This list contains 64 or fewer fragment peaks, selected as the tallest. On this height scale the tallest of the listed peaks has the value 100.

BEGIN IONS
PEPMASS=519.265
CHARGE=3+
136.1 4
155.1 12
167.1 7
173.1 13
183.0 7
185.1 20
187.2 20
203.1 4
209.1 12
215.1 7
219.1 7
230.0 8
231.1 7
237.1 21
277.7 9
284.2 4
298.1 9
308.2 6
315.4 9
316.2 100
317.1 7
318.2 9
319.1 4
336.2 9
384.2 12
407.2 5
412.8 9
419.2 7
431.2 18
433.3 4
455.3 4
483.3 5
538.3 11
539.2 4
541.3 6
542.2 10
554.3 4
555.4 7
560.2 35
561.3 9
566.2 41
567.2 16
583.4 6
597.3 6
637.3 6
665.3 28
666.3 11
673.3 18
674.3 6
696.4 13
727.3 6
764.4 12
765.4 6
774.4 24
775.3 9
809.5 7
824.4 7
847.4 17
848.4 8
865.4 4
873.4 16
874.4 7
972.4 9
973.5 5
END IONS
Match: EAFVHVVTLEDMR(+10)
Estimated confidence: 99%
Close rivals: none
Mods: a heavy SILAC label on R13
Calculated mass: 1554.7740 Da
Share of listed intensity explained: 61%
Bonds covered: 9 of 12
Precursor neutral mass: 1554.773 Da
Residues whose order the peaks leave open: E1-V4
Assigned peaks: 185.1 y1, 316.2 y2, 431.2 y3, 560.2 y4, 673.3 y5, 774.4 y6, 873.4 y7, 972.4 y8, 555.4 y9²⁺, 167.1 y1-H2O, 298.1 y2-H2O, 542.2 y4-H2O, 183.0 b2-H2O, 566.2 b5-H2O, 665.3 b6-H2O, 764.4 b7-H2O, 865.4 b8-H2O, 433.3 b8-H2O²⁺, 554.3 b10-H2O²⁺, 173.1 a2, 419.2 a4, 561.3 y4 isotope, 567.2 b5-H2O isotope, 666.3 b6-H2O isotope, 674.3 y5 isotope, 765.4 b7-H2O isotope, 775.3 y6 isotope, 874.4 y7 isotope, 973.5 y8 isotope

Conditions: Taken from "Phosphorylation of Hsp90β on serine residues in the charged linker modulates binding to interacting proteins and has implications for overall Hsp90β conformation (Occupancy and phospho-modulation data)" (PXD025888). Taxon: Homo sapiens. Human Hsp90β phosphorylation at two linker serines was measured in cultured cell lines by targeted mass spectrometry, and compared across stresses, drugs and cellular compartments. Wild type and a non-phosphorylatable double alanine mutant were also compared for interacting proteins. Instrument = Orbitrap Fusion. Fragment masses are of low resolution, good to about 0.5 m/z.